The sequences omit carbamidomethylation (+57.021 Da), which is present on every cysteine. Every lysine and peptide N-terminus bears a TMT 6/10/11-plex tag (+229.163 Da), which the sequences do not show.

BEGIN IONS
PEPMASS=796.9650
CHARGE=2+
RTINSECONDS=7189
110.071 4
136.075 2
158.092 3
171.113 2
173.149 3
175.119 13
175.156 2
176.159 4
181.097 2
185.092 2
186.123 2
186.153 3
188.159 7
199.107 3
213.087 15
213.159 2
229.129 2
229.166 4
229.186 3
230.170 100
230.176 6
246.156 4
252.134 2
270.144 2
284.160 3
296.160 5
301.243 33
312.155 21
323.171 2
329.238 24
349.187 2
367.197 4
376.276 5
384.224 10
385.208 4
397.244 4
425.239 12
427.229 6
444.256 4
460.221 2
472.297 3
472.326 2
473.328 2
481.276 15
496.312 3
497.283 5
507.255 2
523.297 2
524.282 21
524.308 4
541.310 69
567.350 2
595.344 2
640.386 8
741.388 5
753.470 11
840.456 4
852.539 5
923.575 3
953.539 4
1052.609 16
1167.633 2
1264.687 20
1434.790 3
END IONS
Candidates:
1. VPDVLVAEPPTAR - 99%
Modified residues: only the fixed ones
Chemical formula: C69[13C]4H122N17[15N]O21
Theoretical neutral mass: 1591.9136 Da
Matched intensity: 67%
Backbone bonds with an ion: 10 of 12
Observed mass: 1591.915 Da
Residues whose order the peaks leave open: D3-V4, P10-T11
Peak annotations:
158.092 → y1-NH3
171.113 → internal VA
175.119 → y1
181.097 → internal PT-H2O
185.092 → internal PD-CO
199.107 → internal PT
213.087 → internal PD
213.159 → internal VL
229.129 → y2-NH3
230.170 → cleaved tag
246.156 → y2
252.134 → internal PTA-H2O
270.144 → internal PTA
296.160 → internal PPT
301.243 → a1
312.155 → internal PDV
329.238 → b1
367.197 → internal PPTA
425.239 → internal PDVL
427.229 → y4-NH3
444.256 → y4
524.282 → y5-NH3
524.308 → internal PDVLV
595.344 → internal PDVLVA
640.386 → b4
741.388 → y7
753.470 → b5
840.456 → y8
852.539 → b6
923.575 → b7
953.539 → y9
1052.609 → b8
1167.633 → y11
1264.687 → y12

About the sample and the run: Organism of origin: Sus scrofa domesticus. Experimental condition: material: lung tissue; tmt mix: control and hydrogen sulfide inhalation lung samples; fraction: fraction 4. Digestion: trypsin. Instrument used: Orbitrap Fusion Lumos. Fragmentation used: HCD.